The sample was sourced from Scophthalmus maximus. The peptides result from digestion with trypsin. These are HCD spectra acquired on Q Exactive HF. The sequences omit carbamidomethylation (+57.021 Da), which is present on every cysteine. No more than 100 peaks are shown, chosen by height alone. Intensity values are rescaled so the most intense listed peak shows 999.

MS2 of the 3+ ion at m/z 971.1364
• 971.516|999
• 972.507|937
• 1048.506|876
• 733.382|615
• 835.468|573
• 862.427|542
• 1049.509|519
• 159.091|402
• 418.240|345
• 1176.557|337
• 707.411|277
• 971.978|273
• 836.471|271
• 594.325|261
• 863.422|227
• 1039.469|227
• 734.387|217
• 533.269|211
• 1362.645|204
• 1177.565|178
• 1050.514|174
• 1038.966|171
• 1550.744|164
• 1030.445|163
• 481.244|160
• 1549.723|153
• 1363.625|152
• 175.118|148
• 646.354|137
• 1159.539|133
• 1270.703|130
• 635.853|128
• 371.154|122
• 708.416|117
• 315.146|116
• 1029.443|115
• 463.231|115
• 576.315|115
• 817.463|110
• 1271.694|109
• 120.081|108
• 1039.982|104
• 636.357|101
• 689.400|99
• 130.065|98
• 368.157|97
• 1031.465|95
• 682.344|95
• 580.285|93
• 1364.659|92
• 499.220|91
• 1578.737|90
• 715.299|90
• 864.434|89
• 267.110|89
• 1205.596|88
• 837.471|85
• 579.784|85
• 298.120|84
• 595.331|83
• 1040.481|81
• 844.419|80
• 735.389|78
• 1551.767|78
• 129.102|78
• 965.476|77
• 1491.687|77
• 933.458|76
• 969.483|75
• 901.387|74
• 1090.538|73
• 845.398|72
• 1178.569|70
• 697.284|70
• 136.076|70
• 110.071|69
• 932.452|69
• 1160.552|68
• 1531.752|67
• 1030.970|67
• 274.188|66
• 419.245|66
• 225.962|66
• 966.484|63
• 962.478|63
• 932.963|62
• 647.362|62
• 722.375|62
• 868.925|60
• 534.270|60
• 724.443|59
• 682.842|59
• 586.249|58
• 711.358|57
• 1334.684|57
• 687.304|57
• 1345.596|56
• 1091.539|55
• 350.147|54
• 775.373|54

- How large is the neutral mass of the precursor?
  Evaluating 3 × (m/z − 1.00728) gives 2910.387 Da.

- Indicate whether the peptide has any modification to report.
  Modifications to report: none.

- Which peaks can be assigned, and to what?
  110.071: H immonium | 159.091: W immonium | 175.118: y1 | 267.110: b2 | 274.188: y2 | 315.146: int. WQ | 350.147: b3-18 | 368.157: b3 | 371.154: int. PSAD | 418.240: y4 | 419.245: y4+i | 463.231: b4-18 | 481.244: b4 | 533.269: y5 | 534.270: y5+i | 576.315: b5-18 | 579.784: y10-18^2 | 580.285: y10-18^2+i | 586.249: int. PSADQS | 594.325: b5 | 595.331: b5+i | 646.354: y6 | 647.362: y6+i | 689.400: b6-18 | 707.411: b6 | 708.416: b6+i | 733.382: y7 | 734.387: y7+i | 735.389: y7+2i | 775.373: b14^2 | 817.463: b7-18 | 835.468: b7 | 836.471: b7+i | 837.471: b7+2i | 844.419: y8-18 | 845.398: y8-17 | 862.427: y8 | 932.452: b16^2 | 1030.445: y18-17^2 | 1031.465: y9-17 | 1038.966: y18^2 | 1039.469: y18^2+i | 1048.506: y9 | 1049.509: y9+i | 1050.514: y9+2i | 1159.539: y20^2 | 1176.557: y10 | 1177.565: y10+i | 1178.569: y10+2i | 1205.596: b11 | 1345.596: y11-17 | 1362.645: y11 | 1491.687: y12 | 1531.752: b14-18 | 1578.737: y13

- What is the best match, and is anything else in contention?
  EHTLILQPSADQSEWQWESIDGSVR, 0.99

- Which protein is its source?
  Endoplasmic reticulum transmembrane helix translocase (F2P81_015118, A0A6A4SKY5), residues 726 to 750.

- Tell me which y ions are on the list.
  y1, y2, y4, y5, y6, y7, y8, y9, y10, y11, y12, y13, y18 and y20.